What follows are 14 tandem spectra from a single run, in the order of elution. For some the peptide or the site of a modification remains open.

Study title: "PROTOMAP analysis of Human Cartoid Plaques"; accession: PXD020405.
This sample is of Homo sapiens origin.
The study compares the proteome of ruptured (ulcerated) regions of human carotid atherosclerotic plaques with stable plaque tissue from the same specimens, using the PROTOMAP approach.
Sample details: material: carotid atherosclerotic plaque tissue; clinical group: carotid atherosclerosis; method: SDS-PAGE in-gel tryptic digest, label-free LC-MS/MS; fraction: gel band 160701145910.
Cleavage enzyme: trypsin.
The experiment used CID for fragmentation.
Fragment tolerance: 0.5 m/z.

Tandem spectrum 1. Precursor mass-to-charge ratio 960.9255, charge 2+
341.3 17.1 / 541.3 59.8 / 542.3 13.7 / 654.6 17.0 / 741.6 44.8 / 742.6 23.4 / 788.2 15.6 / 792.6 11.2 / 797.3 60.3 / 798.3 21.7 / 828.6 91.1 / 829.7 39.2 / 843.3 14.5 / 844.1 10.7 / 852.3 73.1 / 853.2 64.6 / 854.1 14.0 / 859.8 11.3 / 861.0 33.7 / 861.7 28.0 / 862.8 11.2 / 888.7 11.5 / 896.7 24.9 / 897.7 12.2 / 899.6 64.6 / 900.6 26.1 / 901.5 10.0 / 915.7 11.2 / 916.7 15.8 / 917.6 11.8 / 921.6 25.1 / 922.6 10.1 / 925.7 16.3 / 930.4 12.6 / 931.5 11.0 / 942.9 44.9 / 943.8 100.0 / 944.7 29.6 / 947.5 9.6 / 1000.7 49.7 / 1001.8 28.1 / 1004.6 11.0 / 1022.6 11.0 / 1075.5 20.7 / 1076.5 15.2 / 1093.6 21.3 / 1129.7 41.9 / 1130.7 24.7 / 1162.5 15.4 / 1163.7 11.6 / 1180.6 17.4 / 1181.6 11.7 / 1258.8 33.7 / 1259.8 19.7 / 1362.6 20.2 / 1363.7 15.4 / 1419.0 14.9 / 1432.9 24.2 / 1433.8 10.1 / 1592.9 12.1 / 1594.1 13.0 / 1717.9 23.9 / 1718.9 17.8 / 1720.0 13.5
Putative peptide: AEQC[Carbamidomethyl]C[Propionamide]EETASSISLHGK
Conf.: 0.90
From protein: Complement component C9 (C9, P02748)
Labelled peaks: 341.3: y3, 541.3: y5, 542.3: y5 isotope, 654.6: y6, 741.6: y7, 742.6: y7 isotope, 788.2: y14-H2O^2+, 792.6: b6, 797.3: y14^2+, 828.6: y8, 829.7: y8 isotope, 861.0: y15^2+, 899.6: y9, 900.6: y9 isotope, 916.7: y16-H2O^2+, 921.6: b7, 922.6: b7 isotope, 925.7: y16^2+, 1000.7: y10, 1001.8: y10 isotope, 1004.6: b8-H2O, 1022.6: b8, 1075.5: b9-H2O, 1093.6: b9, 1129.7: y11, 1130.7: y11 isotope, 1162.5: b10-H2O, 1163.7: b10-H2O isotope, 1180.6: b10, 1181.6: b10 isotope, 1258.8: y12, 1259.8: y12 isotope, 1362.6: b12-H2O, 1432.9: y13, 1433.8: y13 isotope, 1592.9: y14, 1717.9: b15, 1718.9: b15 isotope

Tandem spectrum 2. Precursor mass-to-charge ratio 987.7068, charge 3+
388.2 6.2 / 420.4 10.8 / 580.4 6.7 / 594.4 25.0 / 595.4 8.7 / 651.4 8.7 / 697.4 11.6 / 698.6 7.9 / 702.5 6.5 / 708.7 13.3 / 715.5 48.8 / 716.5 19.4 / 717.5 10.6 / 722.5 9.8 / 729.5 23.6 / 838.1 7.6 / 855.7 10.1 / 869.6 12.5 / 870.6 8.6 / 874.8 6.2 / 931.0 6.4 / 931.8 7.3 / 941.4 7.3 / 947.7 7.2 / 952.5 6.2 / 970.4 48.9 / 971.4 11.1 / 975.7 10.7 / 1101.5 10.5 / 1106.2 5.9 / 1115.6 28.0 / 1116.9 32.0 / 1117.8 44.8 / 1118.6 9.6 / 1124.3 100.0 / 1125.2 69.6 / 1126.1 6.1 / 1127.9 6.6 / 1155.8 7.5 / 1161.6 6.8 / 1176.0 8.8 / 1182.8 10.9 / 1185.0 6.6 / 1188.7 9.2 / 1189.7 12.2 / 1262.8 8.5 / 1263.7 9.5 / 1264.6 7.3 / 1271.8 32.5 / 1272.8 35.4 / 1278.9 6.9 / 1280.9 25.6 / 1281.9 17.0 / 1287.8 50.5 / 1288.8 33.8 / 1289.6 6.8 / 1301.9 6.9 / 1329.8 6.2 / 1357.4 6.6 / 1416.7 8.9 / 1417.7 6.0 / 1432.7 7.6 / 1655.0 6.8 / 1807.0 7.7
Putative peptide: no confident match

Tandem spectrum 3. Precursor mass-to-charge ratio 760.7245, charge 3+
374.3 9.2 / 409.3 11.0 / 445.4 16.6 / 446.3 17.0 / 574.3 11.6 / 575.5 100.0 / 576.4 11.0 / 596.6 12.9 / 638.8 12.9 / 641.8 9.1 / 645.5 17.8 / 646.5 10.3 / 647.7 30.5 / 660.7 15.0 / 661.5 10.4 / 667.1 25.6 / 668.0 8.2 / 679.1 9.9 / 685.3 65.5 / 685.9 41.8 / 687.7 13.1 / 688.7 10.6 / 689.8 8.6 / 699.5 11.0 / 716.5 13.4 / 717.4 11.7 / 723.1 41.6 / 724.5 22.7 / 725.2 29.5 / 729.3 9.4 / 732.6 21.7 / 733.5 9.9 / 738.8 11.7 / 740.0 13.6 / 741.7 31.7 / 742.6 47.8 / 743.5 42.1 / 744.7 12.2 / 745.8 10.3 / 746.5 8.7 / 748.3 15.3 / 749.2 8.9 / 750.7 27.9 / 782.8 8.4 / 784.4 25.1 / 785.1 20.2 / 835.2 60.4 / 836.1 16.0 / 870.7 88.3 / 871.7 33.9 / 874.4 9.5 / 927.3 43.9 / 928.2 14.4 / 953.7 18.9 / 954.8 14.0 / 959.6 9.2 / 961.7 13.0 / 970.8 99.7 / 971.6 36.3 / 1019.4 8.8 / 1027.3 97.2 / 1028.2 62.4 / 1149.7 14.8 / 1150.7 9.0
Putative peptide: ILISLATGHREEGGEN[Deamidated]LDQAR
Conf.: 0.35
Other contenders: ILISLATGHREEGGENLDQ[Deamidated]AR (confidence 0.10); ILISLATGHREEGGENLDQAR selected as M+1 (confidence 0.05)
Labelled peaks for the first candidate: 374.3: y3, 409.3: b4-H2O, 596.6: b11^2+, 647.7: y18^3+, 660.7: b12^2+, 687.7: y12^2+, 723.1: y20^3+, 782.8: b15^2+, 785.1: y14^2+, 835.2: y15^2+, 870.7: y16^2+, 927.3: y17^2+, 970.8: y18^2+, 1027.3: y19^2+

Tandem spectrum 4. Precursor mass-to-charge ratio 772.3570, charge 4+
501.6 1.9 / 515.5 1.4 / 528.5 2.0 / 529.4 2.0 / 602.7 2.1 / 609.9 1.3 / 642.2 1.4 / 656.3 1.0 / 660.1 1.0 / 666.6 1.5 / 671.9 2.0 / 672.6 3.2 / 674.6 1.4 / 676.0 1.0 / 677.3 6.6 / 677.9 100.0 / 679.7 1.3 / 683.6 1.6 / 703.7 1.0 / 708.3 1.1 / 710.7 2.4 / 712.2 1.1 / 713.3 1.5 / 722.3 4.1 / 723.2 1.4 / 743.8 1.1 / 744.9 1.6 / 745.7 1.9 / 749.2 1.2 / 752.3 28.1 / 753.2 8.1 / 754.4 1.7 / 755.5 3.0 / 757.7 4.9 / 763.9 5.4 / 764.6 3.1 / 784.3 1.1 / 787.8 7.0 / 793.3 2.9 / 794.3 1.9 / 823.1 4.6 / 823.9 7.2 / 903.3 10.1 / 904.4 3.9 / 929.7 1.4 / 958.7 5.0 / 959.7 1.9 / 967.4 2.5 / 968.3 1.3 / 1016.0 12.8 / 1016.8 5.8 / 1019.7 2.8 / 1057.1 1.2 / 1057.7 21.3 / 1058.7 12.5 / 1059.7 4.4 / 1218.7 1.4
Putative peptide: KLYDYC[Carbamidomethyl]DVPQC[Carbamidomethyl]AAPSFDC[Carbamidomethyl]GKPQVE[Methyl]PK
Conf.: 0.25
Other contenders: KLYDYC[Carbamidomethyl]DVPQC[Carbamidomethyl]AAPSFDC[Carbamidomethyl]GK[Methyl]PQVEPK (confidence 0.05)
These differ only in where the modification sits.
Labelled peaks for the first candidate: 752.3: y13^2+, 823.1: y15^2+, 903.3: y16^2+, 1057.7: b8, 1058.7: b8 isotope

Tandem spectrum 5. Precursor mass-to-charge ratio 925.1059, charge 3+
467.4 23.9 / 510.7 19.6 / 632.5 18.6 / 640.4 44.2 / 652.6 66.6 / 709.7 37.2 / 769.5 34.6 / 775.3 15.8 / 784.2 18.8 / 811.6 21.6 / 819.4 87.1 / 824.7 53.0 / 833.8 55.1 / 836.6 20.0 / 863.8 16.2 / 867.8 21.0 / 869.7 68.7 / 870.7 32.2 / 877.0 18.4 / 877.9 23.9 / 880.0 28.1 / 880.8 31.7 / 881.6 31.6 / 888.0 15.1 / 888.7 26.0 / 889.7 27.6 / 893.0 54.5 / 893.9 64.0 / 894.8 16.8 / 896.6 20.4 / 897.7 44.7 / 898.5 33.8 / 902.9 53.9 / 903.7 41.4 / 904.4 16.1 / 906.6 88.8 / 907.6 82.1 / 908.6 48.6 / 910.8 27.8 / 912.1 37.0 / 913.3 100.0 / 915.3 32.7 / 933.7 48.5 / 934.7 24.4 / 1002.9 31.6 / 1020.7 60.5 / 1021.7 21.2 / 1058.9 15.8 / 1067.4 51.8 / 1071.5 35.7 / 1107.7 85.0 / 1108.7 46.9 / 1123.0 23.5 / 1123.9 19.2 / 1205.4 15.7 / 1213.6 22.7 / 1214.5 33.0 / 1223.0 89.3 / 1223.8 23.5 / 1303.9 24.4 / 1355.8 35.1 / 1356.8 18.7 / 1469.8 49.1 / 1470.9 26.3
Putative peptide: SQLPTLEQDGGTQN[Deamidated]PVSSP[Oxidation]GMSQELR
Conf.: 0.35
Other contenders: SQLPTLEQDGGTQN[Deamidated]PVSSPGM[Oxidation]SQELR (confidence 0.30); SQLPTLEQ[Deamidated]DGGTQNPVSSPGM[Oxidation]SQELR (confidence 0.15); SQLPTLEQDGGTQ[Deamidated]NPVSSPGM[Oxidation]SQELR (confidence 0.10)
These differ only in where the modification sits.
From protein: Transcriptional coactivator YAP1 (YAP1, P46937)
Labelled peaks for the first candidate: 467.4: y8^2+, 632.5: y5, 640.4: b6, 652.6: y12^2+, 769.5: b7, 824.7: y15^2+, 877.9: b17^2+, 897.7: b8, 912.1: b18-H2O^2+, 933.7: y8, 934.7: y8 isotope, 1002.9: y19^2+, 1020.7: y9, 1021.7: y9 isotope, 1071.5: b21^2+, 1107.7: y10, 1108.7: y10 isotope, 1223.0: y23^2+, 1303.9: y12, 1355.8: b13, 1356.8: b13 isotope

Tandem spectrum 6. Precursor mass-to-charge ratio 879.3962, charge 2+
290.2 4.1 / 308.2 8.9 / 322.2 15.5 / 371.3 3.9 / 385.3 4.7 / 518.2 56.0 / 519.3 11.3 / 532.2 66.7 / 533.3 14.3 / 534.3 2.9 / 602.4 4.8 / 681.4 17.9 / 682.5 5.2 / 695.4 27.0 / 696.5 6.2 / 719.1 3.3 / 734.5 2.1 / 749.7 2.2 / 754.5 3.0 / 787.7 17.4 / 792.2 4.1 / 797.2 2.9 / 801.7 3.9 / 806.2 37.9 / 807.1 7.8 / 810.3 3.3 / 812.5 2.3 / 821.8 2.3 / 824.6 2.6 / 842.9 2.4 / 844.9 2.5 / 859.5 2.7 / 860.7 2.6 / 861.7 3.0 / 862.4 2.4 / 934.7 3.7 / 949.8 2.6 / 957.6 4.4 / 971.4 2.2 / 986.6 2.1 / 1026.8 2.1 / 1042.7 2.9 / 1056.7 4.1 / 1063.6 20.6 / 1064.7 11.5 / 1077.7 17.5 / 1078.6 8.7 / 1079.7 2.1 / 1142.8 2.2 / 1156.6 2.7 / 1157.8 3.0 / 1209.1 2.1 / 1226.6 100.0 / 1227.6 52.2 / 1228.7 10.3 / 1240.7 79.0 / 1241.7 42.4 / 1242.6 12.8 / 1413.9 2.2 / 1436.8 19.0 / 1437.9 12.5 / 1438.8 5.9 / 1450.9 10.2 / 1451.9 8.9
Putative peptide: AIC[Carbamidomethyl]QEGK[Methyl]FEYPIC[Carbamidomethyl]E
Conf.: 0.30
Other contenders: AIC[Carbamidomethyl]QEGKFEYPIC[Carbamidomethyl]E[Methyl] (confidence 0.20); AIC[Carbamidomethyl]QEGKFE[Methyl]YPIC[Carbamidomethyl]E (confidence 0.20); AIC[Carbamidomethyl]QE[Methyl]GKFEYPIC[Carbamidomethyl]E (confidence 0.05)
These differ only in where the modification sits.
Labelled peaks for the first candidate: 290.2: y2-H2O, 308.2: y2, 518.2: y4, 519.3: y4 isotope, 602.4: b5, 681.4: y5, 682.5: y5 isotope, 787.7: y12^2+, 806.2: b13^2+, 810.3: y6, 957.6: y7, 1077.7: b9, 1078.6: b9 isotope, 1156.6: y9, 1240.7: b10, 1241.7: b10 isotope, 1413.9: y11, 1450.9: b12, 1451.9: b12 isotope

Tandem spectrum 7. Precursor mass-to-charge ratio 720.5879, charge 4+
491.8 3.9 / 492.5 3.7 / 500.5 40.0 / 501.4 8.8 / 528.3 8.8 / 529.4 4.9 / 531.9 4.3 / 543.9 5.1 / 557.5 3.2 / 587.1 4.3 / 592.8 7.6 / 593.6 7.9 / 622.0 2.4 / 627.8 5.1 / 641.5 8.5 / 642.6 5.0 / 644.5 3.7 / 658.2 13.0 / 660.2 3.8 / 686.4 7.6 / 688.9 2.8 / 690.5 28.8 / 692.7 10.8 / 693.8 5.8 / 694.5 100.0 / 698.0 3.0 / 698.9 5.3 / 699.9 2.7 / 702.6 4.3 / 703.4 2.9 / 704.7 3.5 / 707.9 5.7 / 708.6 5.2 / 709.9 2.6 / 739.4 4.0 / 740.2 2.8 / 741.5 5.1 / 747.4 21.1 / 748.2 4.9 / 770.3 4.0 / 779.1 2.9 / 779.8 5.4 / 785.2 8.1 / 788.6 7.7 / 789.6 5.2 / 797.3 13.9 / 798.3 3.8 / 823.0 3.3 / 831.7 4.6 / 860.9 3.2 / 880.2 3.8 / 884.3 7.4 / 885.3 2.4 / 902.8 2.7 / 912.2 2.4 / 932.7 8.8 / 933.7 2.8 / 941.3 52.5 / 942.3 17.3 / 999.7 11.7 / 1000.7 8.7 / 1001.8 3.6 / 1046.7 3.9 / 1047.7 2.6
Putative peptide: KEEYGHNEVVEYDC[Propionamide]NPNFIINGPK
Conf.: 0.85
From protein: Complement factor H-related protein 5 (CFHR5, Q9BXR6)
Labelled peaks: 500.5: y9^2+, 528.3: y5, 641.5: y6, 658.2: b11^2+, 747.4: b18^3+, 785.2: b19^3+, 797.3: b13^2+, 941.3: b15^2+, 999.7: y9, 1000.7: y9 isotope

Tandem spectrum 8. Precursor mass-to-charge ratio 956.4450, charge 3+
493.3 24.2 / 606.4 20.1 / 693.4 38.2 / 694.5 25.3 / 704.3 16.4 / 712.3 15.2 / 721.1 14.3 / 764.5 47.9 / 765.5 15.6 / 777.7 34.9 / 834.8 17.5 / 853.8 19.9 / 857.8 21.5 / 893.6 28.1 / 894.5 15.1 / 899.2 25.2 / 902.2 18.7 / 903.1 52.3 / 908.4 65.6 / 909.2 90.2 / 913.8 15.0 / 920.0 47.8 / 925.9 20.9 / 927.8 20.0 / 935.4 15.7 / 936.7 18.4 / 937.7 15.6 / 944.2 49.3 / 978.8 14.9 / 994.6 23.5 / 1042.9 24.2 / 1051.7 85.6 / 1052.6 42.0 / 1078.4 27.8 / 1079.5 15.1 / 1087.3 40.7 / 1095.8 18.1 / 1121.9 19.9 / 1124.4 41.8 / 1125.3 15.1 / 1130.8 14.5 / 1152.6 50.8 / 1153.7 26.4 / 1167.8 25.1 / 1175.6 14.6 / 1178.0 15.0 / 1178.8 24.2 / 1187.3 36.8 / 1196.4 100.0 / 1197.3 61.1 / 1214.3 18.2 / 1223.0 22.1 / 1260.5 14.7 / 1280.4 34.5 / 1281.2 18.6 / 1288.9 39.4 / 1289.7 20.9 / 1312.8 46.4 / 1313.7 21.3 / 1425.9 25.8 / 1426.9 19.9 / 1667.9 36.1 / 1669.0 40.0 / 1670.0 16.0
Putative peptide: AQGSGDQRAVGVADPEESSPNMIVYC[Carbamidomethyl]K selected as M+2
Conf.: 0.40
Labelled peaks: 777.7: y13^2+, 834.8: b17^2+ or y14^2+, 920.0: y16^2+, 927.8: y7, 1175.6: y21^2+, 1280.4: b25^2+, 1312.8: b14, 1313.7: b14 isotope, 1667.9: b17, 1669.0: b17 isotope

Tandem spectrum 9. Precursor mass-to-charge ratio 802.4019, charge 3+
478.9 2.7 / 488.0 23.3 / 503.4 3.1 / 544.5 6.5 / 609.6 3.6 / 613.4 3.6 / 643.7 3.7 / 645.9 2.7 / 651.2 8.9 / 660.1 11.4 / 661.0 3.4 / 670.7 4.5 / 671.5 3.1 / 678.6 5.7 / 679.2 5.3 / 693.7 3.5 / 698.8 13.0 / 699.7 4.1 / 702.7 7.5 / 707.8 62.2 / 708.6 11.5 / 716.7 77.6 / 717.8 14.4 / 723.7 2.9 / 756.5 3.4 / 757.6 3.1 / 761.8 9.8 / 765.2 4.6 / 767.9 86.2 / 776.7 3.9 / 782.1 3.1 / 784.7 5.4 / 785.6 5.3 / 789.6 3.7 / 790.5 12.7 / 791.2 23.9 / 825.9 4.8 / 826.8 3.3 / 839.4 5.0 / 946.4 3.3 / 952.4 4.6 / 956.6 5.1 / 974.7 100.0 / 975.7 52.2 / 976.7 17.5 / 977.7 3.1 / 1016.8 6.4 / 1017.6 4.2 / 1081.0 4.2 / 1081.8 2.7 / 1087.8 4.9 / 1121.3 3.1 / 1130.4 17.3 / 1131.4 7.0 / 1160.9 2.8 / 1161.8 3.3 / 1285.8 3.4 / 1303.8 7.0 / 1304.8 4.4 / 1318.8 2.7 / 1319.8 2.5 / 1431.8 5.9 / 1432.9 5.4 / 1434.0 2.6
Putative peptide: KIQC[Carbamidomethyl]VDGEWTTLPTC[Propionamide]VEQVK
Conf.: 0.40
Labelled peaks: 488.0: y8^2+, 503.4: y4, 651.2: b11-H2O^2+ or b11-NH3^2+, 660.1: b11^2+, 707.8: b12-H2O^2+ or b12-NH3^2+, 716.7: b12^2+, 974.7: y8, 975.7: y8 isotope, 1087.8: y9, 1130.4: b19^2+ or y19-H2O^2+, 1318.8: b11, 1319.8: b11 isotope, 1431.8: b12, 1432.9: b12 isotope

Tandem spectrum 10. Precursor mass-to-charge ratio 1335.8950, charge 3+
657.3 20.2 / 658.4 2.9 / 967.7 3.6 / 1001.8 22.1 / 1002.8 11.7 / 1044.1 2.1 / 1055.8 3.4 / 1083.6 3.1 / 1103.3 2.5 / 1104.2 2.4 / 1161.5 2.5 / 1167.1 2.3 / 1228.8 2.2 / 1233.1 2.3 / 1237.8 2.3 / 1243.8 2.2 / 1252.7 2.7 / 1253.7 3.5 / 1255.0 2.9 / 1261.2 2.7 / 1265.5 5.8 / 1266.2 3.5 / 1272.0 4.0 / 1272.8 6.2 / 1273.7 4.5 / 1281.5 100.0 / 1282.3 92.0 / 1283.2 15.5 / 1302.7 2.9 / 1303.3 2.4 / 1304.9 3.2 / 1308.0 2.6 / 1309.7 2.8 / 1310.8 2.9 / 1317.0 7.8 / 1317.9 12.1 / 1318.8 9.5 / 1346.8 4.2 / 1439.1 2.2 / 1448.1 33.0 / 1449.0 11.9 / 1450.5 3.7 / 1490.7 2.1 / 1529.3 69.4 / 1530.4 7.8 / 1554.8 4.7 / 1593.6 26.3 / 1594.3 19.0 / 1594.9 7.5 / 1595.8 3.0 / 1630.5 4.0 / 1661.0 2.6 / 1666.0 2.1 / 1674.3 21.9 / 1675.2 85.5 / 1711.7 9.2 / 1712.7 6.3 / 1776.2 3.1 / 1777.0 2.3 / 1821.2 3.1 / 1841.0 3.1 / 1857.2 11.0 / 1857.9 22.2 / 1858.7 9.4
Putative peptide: FGGTIC[Carbamidomethyl]SGDIWDQASC[Carbamidomethyl]SSSTTC[Carbamidomethyl]VRQAQC[Carbamidomethyl]GQDFQC[Carbamidomethyl]K selected as M+3
Conf.: 0.40
Labelled peaks: 1281.5: a12, 1309.7: b12, 1310.8: b12 isotope, 1317.9: b24^2+, 1490.7: b14-H2O, 1554.8: y26^2+, 1675.2: y29-H2O^2+

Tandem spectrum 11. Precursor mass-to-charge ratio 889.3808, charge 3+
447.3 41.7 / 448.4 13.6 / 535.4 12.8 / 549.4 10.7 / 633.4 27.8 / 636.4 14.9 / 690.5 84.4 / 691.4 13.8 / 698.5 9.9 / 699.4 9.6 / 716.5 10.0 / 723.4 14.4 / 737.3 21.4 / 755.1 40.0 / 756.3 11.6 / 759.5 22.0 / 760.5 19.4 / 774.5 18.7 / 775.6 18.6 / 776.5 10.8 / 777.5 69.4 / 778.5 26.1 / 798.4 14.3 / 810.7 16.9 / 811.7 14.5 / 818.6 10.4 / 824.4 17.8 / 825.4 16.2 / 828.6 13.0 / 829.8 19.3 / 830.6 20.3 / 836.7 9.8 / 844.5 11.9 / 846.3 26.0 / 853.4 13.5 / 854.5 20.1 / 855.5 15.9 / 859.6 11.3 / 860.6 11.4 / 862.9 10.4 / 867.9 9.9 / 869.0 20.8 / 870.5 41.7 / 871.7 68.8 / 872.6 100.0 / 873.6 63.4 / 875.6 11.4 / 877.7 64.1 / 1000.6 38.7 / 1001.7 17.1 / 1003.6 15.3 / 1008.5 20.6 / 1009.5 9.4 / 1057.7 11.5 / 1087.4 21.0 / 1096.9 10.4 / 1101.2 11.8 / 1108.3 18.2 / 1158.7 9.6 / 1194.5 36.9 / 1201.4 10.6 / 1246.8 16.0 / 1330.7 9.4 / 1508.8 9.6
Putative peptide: FGGTIC[Carbamidomethyl]SGDIWDQASC[Carbamidomethyl]SSSTTC[Propionamide]VR
Conf.: 0.35
Labelled peaks: 549.4: y4, 636.4: b6, 723.4: b7, 737.3: y6, 755.1: b14^2+, 798.4: b15^2+, 824.4: y7, 829.8: y14^2+, 1008.5: b10, 1009.5: b10 isotope, 1158.7: y10, 1194.5: b11, 1246.8: b23^2+, 1508.8: b14

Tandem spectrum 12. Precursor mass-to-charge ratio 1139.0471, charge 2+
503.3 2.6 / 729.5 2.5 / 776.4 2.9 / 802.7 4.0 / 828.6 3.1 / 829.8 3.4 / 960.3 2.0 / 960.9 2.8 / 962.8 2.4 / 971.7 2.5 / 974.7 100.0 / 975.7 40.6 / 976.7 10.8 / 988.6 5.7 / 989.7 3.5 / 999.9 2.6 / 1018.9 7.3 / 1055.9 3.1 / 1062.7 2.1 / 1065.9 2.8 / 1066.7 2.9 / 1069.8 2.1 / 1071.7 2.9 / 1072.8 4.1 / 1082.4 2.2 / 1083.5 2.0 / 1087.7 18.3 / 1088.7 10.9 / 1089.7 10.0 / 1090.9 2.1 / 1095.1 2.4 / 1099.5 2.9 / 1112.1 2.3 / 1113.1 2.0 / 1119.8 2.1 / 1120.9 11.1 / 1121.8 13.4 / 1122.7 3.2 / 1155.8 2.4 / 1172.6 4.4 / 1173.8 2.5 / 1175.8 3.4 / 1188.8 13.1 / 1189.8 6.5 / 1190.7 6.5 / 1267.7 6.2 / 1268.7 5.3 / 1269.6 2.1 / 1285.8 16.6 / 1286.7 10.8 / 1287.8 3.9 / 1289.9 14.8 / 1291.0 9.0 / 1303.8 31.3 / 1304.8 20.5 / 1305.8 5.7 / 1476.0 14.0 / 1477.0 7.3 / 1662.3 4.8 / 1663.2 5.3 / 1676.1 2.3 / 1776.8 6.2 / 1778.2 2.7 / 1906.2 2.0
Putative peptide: IQC[Carbamidomethyl]VDGEWTTLPTC[Propionamide]VEQVK
Conf.: 0.85
From protein: Complement factor H-related protein 5 (CFHR5, Q9BXR6)
Labelled peaks: 503.3: y4, 776.4: y6, 802.7: b7, 971.7: b8-NH3, 974.7: y8, 975.7: y8 isotope, 988.6: b8, 989.7: b8 isotope, 1018.9: y17^2+, 1069.8: y9-H2O, 1071.7: b9-H2O, 1072.8: b9-NH3, 1087.7: y9, 1088.7: y9 isotope, 1172.6: b10-H2O, 1188.8: y10, 1189.8: y10 isotope, 1190.7: b10, 1285.8: b11-H2O, 1289.9: y11, 1291.0: y11 isotope, 1303.8: b11, 1304.8: b11 isotope, 1476.0: y12, 1477.0: y12 isotope, 1676.1: b14

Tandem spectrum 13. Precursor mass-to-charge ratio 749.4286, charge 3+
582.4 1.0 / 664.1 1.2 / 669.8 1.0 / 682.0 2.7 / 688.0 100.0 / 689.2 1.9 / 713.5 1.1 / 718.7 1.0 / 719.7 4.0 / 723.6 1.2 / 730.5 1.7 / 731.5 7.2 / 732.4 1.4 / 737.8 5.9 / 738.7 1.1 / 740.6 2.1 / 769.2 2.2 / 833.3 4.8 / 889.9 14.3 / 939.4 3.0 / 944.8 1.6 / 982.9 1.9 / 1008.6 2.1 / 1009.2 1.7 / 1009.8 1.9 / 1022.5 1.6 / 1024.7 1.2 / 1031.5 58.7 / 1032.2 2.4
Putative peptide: GQPSVLQVVNLPIVE[Methyl]RPVC[Carbamidomethyl]K
Conf.: 0.25
Other contenders: GQPSVLQVVNLPIVER[Methyl]PVC[Carbamidomethyl]K (confidence 0.15)
These differ only in where the modification sits.
Labelled peaks for the first candidate: 688.0: y18^3+, 719.7: y12^2+, 769.2: y13^2+, 833.3: y14^2+, 889.9: y15^2+, 939.4: y16^2+, 1031.5: y18^2+

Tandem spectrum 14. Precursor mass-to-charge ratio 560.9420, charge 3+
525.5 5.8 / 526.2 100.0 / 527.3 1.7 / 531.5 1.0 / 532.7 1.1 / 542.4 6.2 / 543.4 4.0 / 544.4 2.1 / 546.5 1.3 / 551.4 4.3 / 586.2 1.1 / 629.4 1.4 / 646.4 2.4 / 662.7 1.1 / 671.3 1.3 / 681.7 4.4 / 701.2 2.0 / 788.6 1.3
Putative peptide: none found